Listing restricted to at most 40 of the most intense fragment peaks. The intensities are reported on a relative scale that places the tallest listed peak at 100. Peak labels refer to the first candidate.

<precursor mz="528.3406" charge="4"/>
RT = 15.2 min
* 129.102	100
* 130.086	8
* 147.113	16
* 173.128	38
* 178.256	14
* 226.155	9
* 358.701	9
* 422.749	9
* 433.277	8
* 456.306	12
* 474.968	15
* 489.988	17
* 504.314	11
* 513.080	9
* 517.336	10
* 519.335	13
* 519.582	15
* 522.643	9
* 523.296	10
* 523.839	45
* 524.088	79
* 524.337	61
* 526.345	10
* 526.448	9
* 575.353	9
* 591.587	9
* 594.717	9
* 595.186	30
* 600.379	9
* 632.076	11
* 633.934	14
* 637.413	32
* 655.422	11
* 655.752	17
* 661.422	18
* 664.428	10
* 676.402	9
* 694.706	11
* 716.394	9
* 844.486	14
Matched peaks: 147.113 -> y(1), 433.277 -> y(4), 504.314 -> y(5), 575.353 -> y(6), 676.402 -> y(7), 844.486 -> y(9), 422.749 -> y(9)(2+), 600.379 -> y(12)(2+), 664.428 -> y(13)(2+), 594.717 -> y(17)(3+), 637.413 -> y(18)(3+), 655.422 -> b(6), 456.306 -> b(8)(2+), 633.934 -> b(11)(2+), 129.102 -> y(1)-H2O, 130.086 -> y(1)-NH3, 173.128 -> a(2), 523.839 -> p-H2O(4+), 524.088 -> p-NH3(4+), 226.155 -> internal PK, 524.337 -> p-NH3(4+) isotope
First choice: SIKKTPKKVKKPATAAGTKK (secure)
PTMs: none
Calculated mass: 2109.3361 Da
Error: -1.3 ppm
Backbone bonds with an ion: 11 of 19
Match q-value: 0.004
Organism: Homo sapiens

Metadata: In terms of species, the sample is from Homo sapiens. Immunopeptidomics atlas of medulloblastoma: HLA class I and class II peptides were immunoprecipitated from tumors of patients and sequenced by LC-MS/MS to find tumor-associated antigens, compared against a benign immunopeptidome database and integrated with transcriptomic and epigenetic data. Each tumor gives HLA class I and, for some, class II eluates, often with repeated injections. Digestion: none; peptides measured without protease treatment. Peptides were fragmented with HCD and the spectra were recorded on Orbitrap Fusion Lumos.